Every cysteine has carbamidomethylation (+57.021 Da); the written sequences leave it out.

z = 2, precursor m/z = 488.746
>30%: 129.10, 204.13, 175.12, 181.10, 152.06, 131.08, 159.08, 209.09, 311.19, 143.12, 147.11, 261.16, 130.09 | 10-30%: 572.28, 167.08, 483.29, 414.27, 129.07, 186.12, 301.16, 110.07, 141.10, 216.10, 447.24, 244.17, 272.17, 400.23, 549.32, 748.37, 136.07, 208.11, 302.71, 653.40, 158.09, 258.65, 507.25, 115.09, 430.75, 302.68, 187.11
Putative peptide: QPGIS[Phospho]PIGK
Certainty: 99%
Also possible: -
Mods: phosphorylation on S5
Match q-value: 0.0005
Protein: Uncharacterized protein (NCU01766, V5INI4)
Organism: Neurospora crassa
Residues the ladder does not order: Q1-S5, P6-I7
Assigned peaks: 129.10 y1-18 | 130.09 y1-17 | 147.11 y1 | 186.12 y2-18 | 187.11 y2-17 | 204.13 y2 | 208.11 b2-18 | 209.09 b2-17 | 414.27 y4 | 483.29 y5-98 | 653.40 y7-98

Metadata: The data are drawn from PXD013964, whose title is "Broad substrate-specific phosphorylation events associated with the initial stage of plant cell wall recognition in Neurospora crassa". Sample: Neurospora crassa. Enzymatic digestion was performed using trypsin. MS/MS acquired on Q Exactive.